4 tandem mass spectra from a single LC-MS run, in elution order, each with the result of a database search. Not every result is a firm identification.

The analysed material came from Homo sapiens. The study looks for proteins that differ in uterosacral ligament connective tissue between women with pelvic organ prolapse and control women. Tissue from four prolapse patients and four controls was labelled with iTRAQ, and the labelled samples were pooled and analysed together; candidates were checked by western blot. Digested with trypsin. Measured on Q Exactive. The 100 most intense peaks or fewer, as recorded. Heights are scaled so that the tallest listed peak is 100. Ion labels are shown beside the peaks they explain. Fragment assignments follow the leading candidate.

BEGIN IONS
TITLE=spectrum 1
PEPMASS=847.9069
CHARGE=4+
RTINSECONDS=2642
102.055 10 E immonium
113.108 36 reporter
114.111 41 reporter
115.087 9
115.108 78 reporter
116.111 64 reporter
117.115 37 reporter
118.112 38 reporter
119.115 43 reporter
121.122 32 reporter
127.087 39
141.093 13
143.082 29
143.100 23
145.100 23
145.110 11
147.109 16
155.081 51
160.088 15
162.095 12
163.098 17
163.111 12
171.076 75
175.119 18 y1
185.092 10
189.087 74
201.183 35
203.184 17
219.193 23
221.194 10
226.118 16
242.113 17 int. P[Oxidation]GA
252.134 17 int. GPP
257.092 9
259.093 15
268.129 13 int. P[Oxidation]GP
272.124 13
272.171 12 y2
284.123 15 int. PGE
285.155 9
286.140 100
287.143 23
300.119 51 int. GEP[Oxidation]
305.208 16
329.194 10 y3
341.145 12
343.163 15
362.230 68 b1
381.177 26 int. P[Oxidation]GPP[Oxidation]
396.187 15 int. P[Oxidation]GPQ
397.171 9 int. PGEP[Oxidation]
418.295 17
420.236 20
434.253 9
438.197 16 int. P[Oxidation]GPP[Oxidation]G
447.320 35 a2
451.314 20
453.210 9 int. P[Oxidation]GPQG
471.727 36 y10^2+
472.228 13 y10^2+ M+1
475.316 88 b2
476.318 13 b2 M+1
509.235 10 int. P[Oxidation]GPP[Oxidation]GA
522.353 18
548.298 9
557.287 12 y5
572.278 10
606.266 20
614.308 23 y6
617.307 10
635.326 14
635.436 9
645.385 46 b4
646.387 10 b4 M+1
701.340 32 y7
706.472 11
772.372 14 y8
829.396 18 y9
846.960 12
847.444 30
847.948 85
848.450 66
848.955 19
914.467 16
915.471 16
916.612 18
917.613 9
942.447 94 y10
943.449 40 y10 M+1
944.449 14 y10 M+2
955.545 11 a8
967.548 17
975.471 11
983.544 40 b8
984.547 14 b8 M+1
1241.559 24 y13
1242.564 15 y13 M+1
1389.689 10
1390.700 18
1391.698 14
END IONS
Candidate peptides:
#1 [iTRAQ8plex]-GLP[Oxidation]GPP[Oxidation]GAP[Oxidation]GPQGFQGPPGEP[Oxidation]GEP[Oxidation]GASGPMGPR (very weak)

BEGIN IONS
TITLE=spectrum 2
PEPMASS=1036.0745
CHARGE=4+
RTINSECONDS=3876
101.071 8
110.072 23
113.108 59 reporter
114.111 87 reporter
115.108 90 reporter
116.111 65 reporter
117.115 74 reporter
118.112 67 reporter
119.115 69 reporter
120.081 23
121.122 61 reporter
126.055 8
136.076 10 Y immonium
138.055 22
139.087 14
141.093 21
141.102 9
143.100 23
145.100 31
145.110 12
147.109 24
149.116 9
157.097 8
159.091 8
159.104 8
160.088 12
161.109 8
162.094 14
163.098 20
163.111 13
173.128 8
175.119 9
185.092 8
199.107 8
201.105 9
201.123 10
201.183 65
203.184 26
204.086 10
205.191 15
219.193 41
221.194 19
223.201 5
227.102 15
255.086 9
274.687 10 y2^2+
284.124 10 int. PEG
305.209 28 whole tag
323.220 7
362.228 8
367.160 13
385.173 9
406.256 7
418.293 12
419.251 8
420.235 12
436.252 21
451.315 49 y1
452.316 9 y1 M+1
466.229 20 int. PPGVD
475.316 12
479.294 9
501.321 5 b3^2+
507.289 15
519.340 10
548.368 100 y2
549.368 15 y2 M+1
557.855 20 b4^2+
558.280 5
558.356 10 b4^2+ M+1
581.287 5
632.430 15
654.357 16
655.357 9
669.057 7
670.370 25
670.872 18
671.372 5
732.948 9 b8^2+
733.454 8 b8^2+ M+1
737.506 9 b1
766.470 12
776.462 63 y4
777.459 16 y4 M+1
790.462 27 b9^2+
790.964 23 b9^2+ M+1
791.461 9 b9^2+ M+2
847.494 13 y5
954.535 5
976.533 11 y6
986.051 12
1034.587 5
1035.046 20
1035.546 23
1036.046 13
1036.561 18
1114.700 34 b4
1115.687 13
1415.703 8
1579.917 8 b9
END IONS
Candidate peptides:
#1 [iTRAQ8plex]-K[iTRAQ8plex]YTLPPGVDPTQ[Deamidated]VSSSLSPEGTLTVEAPMPK[iTRAQ8plex] isolated at M+1 (weak)
#2 [iTRAQ8plex]-K[iTRAQ8plex]YTLPPGVDPTQVSSSLSPEGTLTVEAPMPK[iTRAQ8plex] isolated at M+2 (very weak)
Protein match: Heat shock protein beta-1 (HSPB1, P04792)

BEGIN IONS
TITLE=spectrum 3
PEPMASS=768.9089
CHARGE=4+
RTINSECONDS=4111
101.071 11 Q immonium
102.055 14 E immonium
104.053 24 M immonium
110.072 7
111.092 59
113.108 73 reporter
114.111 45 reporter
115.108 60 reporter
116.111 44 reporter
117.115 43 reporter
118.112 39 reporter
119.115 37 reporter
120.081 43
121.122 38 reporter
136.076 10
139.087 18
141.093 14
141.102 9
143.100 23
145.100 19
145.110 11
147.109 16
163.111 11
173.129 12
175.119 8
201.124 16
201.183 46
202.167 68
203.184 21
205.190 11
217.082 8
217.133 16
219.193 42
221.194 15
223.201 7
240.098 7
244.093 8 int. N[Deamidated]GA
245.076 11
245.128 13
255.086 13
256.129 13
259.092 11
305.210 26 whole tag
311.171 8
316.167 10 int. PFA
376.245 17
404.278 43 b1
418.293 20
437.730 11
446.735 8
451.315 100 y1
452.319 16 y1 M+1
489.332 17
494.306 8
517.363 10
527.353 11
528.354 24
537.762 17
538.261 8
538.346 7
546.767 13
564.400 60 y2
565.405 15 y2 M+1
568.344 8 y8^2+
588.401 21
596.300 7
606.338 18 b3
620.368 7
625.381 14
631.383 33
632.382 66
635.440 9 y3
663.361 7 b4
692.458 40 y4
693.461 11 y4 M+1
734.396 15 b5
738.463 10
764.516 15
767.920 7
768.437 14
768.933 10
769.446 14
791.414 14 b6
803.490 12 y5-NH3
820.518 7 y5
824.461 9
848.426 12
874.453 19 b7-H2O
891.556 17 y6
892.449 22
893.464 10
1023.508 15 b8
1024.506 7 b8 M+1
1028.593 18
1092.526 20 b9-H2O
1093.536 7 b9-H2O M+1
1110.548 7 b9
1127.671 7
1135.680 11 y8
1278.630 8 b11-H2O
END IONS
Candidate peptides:
#1 [iTRAQ8plex]-VSN[Deamidated]GAGTMSVSLVADENPFAQGALK[iTRAQ8plex] (very strong)
Elemental formula: C119[13C]14H218N34[15N]2O44S; Precursor mass error: +0.2 ppm; Share of listed intensity explained: 48%; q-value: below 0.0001; Protein match: Gelsolin (GSN, P06396)

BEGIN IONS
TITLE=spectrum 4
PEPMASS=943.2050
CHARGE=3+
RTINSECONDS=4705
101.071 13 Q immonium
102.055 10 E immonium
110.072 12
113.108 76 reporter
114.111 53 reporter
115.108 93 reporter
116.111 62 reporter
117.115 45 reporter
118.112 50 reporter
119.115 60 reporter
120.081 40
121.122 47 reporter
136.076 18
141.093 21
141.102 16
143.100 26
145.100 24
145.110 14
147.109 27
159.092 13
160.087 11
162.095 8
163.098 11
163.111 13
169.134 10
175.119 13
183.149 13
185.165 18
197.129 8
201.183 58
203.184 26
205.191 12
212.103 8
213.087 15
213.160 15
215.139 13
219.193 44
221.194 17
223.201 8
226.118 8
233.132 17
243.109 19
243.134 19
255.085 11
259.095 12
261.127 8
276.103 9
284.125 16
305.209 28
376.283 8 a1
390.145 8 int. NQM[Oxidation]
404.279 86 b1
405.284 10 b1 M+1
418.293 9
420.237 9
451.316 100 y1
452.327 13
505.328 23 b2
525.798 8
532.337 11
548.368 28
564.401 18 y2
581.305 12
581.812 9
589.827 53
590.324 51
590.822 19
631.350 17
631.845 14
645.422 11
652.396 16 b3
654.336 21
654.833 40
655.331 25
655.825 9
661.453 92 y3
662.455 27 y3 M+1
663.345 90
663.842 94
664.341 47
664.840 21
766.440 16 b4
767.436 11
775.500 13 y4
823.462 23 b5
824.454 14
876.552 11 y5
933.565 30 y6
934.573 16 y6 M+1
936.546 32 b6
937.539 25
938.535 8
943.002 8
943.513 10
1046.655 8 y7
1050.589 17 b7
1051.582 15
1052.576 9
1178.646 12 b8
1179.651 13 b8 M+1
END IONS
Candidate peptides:
#1 [iTRAQ8plex]-VTFNGLNQM[Oxidation]IVIELGTNPLK[iTRAQ8plex] isolated at M+2 (very strong)
Elemental formula: C113[13C]14H213N31[15N]2O36S; Share of listed intensity explained: 44%; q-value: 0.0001; Protein match: Decorin (DCN, P07585)